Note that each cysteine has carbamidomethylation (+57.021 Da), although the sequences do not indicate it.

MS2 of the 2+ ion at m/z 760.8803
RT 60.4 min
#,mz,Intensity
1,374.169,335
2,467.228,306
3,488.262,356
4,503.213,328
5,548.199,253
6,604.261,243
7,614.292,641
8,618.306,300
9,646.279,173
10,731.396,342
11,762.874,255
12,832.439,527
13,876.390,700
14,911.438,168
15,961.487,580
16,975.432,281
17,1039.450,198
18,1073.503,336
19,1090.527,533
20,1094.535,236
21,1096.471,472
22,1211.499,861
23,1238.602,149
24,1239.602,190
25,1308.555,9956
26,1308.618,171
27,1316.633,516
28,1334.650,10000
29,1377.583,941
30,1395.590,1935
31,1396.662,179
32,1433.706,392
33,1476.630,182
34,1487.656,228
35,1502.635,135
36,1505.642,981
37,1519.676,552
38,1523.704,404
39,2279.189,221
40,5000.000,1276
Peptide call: SVPFEETLEEVNK [very high]
Elemental formula: C67H105N15O25 | Calculated mass: 1519.7406 Da | Error: +3.6 ppm | Explained intensity: 39% | Bonds covered: 7 of 12 | Neutral mass: 1519.746 Da | Residues the ladder does not order: P3-F4, E9-K13
Peak identities:
1334.650 → y11+
961.487 → y8+
1090.527 → y9+
832.439 → y7+
1316.633 → y11-H2O+
1433.706 → y12+
731.396 → y6+
1073.503 → y9-NH3+
374.169 → PFE internal
503.213 → PFEE internal
618.306 → y5+
604.261 → PFEET internal

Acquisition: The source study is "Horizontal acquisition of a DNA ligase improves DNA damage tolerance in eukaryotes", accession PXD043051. The sample was obtained from Adineta vaga. Sample conditions: material: whole animal soluble protein extract. The enzyme used for digestion was trypsin. Instrument of acquisition: timsTOF Pro.